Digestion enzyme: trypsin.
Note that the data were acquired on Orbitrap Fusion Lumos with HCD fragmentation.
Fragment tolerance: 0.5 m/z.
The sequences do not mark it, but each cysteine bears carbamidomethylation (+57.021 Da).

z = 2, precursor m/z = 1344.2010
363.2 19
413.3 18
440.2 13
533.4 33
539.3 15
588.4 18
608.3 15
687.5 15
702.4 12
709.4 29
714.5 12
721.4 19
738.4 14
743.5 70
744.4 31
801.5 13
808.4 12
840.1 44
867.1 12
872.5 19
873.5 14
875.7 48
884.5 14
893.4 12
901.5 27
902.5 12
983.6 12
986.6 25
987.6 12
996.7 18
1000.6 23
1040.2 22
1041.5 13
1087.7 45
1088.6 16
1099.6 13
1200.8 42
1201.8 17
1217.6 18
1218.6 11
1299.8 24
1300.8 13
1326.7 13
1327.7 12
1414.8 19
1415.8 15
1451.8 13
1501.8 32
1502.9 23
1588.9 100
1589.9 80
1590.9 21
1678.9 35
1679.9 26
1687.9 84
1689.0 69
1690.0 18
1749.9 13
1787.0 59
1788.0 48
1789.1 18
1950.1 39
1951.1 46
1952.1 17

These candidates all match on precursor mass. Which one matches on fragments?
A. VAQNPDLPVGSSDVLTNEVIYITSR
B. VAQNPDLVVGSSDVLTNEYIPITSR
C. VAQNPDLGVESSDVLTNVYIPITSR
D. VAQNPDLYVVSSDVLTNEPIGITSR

Best fit: D
The matched b and y ions number 4 for A, 4 for B, 4 for C and 19 for D.

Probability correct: 99%
Explained peaks:
| m/z | ion |
|---|---|
| 363.2 | y3 |
| 413.3 | b4 |
| 533.4 | y5 |
| 608.3 | b6-NH3 |
| 721.4 | b7-NH3 |
| 738.4 | b7 |
| 743.5 | y7 |
| 744.4 | y7 iso1 |
| 872.5 | y8 |
| 884.5 | b8-NH3 |
| 901.5 | b8 |
| 902.5 | b8 iso1 |
| 983.6 | b9-NH3 |
| 986.6 | y9 |
| 987.6 | y9 iso1 |
| 1000.6 | b9 |
| 1087.7 | y10 |
| 1088.6 | y10 iso1 |
| 1099.6 | b10 |
| 1200.8 | y11 |
| 1201.8 | y11 iso1 |
| 1299.8 | y12 |
| 1300.8 | y12 iso1 |
| 1414.8 | y13 |
| 1415.8 | y13 iso1 |
| 1501.8 | y14 |
| 1502.9 | y14 iso1 |
| 1588.9 | y15 |
| 1589.9 | y15 iso1 |
| 1687.9 | y16 |
| 1689.0 | y16 iso1 |
| 1787.0 | y17 |
| 1788.0 | y17 iso1 |
| 1950.1 | y18 |
| 1951.1 | y18 iso1 |